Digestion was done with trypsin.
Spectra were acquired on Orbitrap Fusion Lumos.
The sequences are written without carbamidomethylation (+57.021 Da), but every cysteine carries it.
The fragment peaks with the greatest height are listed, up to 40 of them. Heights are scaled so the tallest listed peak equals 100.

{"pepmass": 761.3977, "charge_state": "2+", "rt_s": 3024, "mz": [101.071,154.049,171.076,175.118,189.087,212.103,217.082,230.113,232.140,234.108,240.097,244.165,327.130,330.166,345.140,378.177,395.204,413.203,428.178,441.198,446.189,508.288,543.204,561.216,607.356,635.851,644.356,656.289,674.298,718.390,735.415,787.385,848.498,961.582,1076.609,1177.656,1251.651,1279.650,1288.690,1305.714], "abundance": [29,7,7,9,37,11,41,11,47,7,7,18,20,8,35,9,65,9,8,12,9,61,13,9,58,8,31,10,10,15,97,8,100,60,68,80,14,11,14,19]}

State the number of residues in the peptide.
Residues: 13.

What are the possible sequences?
SEQTDLLQVLYGR - confident, 99%

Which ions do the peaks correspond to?
y7 848.498 | y6 735.415 | y10 1177.656 | y9 1076.609 | y3 395.204 | y4 508.288 | y8 961.582 | y5 607.356 | y2 232.140 | b2 217.082 | a2 189.087 | b3 345.140 | y11-18^2+ 644.356 | immonium Q 101.071 | b3-18 327.130 | y11 1305.714 | y6-17 718.390 | y11-17 1288.690 | b5-18 543.204 | int. QT 230.113 | int. QT-18 212.103 | b6-18 656.289 | b6 674.298 | y1 175.118 | b5 561.216 | y3-17 378.177 | b4 446.189 | b4-18 428.178 | b7 787.385 | int. TDL 330.166